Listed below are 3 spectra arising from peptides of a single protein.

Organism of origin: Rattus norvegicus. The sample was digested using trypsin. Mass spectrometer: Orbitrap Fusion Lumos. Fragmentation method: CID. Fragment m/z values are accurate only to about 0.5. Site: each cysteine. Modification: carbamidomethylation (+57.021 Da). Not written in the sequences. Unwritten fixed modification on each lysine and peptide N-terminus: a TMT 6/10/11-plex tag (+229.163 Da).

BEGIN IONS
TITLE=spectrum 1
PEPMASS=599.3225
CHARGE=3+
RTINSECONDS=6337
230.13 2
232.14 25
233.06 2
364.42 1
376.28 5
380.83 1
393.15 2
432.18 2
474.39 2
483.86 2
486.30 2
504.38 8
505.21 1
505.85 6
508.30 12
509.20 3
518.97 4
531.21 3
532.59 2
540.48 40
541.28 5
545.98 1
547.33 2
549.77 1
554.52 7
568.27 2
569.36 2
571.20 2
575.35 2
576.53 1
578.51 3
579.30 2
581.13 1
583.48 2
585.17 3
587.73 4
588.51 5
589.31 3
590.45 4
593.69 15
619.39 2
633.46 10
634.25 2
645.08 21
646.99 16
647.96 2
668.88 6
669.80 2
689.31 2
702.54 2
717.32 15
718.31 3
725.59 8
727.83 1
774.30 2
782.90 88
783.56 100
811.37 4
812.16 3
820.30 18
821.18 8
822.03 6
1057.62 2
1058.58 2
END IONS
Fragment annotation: 232.14 (y2 +GR), 531.21 (y5 +AID), 717.32 (y7 +GE), 645.08 (y10²⁺ +VKD), 702.54 (y11²⁺ +D), 508.30 (b2 +YD), 540.48 (b5²⁺ +VKD), 633.46 (b7²⁺ +GE), 668.88 (b8²⁺ +A), 725.59 (b9²⁺ +I), 782.90 (b10²⁺ +D), 811.37 (b11²⁺ +G), 593.69 (prec-H2O³⁺), 509.20 (b2 M+1), 718.31 (y7 M+1)
Proposed sequence: YDVKDGEAIDGR (confidence 0.99)

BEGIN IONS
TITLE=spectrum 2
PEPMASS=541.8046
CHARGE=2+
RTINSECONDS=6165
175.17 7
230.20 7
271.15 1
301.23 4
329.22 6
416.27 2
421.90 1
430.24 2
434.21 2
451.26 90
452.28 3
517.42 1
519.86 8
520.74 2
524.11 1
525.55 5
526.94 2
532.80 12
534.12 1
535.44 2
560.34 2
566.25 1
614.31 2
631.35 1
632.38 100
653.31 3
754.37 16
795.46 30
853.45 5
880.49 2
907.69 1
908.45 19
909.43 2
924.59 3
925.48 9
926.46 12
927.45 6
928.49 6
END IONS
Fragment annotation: 175.17 (y1 +R), 451.26 (y3 +YI), 653.31 (y5 +SD), 754.37 (y6 +T), 329.22 (b1 +V), 430.24 (b2 +T), 632.38 (b4 +SD), 795.46 (b5 +Y), 908.45 (b6 +I), 614.31 (b4-H2O), 301.23 (a1), 880.49 (a6), 532.80 (prec-H2O²⁺), 452.28 (y3 M+1), 909.43 (b6 M+1)
Proposed sequence: VTSDYIR (confidence 0.99)

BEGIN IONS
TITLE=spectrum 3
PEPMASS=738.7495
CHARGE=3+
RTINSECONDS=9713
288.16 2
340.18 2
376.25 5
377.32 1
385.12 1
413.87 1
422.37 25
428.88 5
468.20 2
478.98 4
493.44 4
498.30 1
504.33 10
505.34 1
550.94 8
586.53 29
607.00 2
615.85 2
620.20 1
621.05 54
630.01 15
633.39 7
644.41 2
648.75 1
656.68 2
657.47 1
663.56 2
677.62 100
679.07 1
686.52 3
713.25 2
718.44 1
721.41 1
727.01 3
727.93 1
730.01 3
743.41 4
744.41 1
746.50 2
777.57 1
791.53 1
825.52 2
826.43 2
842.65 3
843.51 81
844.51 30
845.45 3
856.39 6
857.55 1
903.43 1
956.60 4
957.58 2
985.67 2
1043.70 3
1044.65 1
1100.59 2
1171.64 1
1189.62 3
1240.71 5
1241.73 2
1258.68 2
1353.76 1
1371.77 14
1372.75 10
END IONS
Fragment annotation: 376.25 (y1 +K), 504.33 (y2 +Q), 633.39 (y3 +E), 746.50 (y4 +L), 843.51 (y5 +P), 422.37 (y5²⁺), 956.60 (y6 +L), 478.98 (y6²⁺), 1043.70 (y7 +S), 615.85 (y9²⁺ +DA), 644.41 (b4), 743.41 (b5 +V), 1100.59 (b8 +IED), 550.94 (b8²⁺), 1171.64 (b9 +A), 586.53 (b9²⁺), 1258.68 (b10 +S), 630.01 (b10²⁺), 1371.77 (b11 +L), 686.52 (b11²⁺), 825.52 (y5-H2O), 1240.71 (b10-H2O), 621.05 (b10-H2O²⁺), 677.62 (b11-H2O²⁺), 377.32 (y1 M+1), 505.34 (y2 M+1), 744.41 (b5 M+1), 844.51 (y5 M+1), 957.58 (y6 M+1), 1044.65 (y7 M+1), 1241.73 (b10-H2O M+1), 1372.75 (b11 M+1)
Proposed sequence: QSQAVIEDASLPLEQK (confidence 0.99)

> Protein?
IQ motif containing GTPase activating protein 2 (Iqgap2, A0A8I6AM38).